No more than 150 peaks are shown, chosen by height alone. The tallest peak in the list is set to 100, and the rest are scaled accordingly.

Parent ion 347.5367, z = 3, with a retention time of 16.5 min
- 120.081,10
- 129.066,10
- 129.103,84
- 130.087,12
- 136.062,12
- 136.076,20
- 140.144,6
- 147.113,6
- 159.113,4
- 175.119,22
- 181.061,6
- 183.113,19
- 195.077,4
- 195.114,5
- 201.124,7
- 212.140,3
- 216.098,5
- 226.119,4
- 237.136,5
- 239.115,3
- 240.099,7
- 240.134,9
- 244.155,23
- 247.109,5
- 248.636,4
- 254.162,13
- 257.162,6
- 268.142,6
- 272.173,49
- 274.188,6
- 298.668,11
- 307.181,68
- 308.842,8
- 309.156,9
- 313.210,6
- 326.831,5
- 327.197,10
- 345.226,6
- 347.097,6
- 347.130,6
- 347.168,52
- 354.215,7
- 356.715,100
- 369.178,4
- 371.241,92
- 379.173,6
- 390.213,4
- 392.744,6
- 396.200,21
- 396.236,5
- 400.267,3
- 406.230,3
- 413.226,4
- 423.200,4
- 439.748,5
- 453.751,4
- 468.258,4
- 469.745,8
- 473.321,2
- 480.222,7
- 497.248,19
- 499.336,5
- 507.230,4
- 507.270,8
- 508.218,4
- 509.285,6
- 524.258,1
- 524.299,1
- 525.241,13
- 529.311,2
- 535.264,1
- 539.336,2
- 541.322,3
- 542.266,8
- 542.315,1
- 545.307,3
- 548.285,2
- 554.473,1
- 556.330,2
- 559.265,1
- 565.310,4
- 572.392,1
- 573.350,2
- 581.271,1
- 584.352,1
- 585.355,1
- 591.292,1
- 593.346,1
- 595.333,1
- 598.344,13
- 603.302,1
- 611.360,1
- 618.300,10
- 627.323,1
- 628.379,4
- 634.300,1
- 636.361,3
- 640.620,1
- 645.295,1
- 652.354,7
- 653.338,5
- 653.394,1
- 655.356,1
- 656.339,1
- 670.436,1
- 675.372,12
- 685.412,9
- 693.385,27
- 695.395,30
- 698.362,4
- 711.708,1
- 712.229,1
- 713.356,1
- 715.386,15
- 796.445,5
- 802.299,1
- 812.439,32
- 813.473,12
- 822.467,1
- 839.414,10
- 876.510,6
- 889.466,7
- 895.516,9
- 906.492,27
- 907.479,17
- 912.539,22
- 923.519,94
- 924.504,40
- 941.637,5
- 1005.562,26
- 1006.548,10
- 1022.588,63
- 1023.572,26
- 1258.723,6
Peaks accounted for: b2-H2O = 239.12; b2-NH3 = 240.10; y2-NH3 = 257.16; y2 = 274.19; y3-NH3 = 354.22; y3 = 371.24; y6^2 = 392.74; b3-NH3 = 396.20; b3 = 413.23; b7-NH3^2 = 453.75; y4 = 499.34; b4-H2O = 524.26; b4-NH3 = 525.24; b4 = 542.27; y5 = 628.38; b5-H2O = 652.35; b5-NH3 = 653.34; y7-NH3 = 895.52; b7-NH3 = 906.49; y7 = 912.54; b7 = 923.52
Interpretation: QQREKPRV, 99%
Mods: none; Formula: C43H77N17O13; Monoisotopic mass: 1039.5887 Da; Precursor error: -0.4 ppm; Source protein: Zyxin (ZYX, Q15942); Position in protein: 318-325; Neutral mass: 1039.588 Da; Residues whose order the peaks leave open: none

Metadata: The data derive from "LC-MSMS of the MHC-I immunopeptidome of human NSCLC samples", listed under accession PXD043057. The sample material stems from Homo sapiens. Sample details: material: lung tumor tissue; clinical group: non-small cell lung carcinoma; extract: MHC class I immunoprecipitation (W6/32), eluted peptides. The peptides were not produced by a protease digestion step. Which instrument? orbitrap.